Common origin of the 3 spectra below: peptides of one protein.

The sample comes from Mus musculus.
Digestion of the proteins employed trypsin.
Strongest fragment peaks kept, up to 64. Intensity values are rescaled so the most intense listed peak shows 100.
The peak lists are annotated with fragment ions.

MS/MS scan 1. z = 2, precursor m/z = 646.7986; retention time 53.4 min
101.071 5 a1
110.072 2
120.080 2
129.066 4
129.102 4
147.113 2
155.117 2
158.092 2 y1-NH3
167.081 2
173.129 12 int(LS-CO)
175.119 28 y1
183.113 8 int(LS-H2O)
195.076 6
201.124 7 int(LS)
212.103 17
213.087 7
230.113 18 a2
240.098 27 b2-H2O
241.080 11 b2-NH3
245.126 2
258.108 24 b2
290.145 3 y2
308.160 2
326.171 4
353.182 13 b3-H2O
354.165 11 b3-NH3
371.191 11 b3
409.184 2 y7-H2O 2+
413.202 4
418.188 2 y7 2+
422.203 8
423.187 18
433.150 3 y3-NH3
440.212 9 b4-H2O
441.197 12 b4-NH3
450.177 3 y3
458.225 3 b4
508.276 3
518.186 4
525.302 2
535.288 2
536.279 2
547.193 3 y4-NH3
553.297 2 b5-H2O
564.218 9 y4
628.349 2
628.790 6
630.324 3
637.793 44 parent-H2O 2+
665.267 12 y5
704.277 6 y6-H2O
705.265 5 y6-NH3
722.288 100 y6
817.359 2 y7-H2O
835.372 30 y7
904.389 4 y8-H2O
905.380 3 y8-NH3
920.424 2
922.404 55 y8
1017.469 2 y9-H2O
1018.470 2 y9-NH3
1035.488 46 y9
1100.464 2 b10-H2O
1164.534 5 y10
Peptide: QELSIGTNC(+57.02)DR
How sure: 0.99

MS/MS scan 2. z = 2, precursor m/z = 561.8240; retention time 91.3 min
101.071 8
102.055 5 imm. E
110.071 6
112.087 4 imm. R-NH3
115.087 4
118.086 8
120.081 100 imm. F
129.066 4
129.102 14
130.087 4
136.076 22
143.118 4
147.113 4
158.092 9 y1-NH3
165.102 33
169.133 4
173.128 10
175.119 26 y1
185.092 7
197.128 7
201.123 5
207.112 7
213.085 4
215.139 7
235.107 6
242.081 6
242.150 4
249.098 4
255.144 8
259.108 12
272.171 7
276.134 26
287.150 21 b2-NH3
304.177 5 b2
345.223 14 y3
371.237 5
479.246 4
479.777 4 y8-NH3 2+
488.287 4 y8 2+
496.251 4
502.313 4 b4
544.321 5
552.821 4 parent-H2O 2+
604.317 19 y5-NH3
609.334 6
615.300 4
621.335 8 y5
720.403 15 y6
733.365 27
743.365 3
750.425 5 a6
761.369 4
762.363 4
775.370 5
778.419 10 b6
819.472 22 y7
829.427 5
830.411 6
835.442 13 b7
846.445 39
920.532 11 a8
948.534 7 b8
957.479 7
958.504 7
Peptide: FRVVFEGLR
How sure: 0.99

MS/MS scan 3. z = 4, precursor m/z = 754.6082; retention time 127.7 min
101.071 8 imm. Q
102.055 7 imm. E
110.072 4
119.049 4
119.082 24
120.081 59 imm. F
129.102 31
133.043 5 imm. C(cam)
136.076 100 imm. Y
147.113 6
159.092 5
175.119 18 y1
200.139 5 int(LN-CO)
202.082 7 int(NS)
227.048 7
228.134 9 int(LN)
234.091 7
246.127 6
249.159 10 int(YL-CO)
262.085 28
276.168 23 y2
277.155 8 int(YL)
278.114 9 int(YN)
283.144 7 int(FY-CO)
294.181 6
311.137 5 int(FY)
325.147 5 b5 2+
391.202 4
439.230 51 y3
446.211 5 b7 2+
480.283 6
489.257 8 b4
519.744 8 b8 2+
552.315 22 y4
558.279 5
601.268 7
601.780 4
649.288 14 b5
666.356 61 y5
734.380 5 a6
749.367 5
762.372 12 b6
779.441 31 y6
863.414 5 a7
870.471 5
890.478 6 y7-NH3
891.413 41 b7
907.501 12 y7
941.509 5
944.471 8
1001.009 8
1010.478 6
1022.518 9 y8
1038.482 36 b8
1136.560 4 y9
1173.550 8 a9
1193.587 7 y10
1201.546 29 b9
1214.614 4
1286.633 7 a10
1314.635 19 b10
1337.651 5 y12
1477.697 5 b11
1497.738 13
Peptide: RGFQC(+57.02)LEFYLYNSGSGNDQLNIYTR
How sure: 0.99

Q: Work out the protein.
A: Meprin A subunit beta (Mep1b, Q61847).

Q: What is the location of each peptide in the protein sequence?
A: QELSIGTNCDR (137-147), RGFQCLEFYLYNSGSGNDQLNIYTR (337-361), FRVVFEGLR (399-407).

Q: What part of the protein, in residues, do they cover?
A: The peptides cover 45 of the 704 residues, i.e. 6%.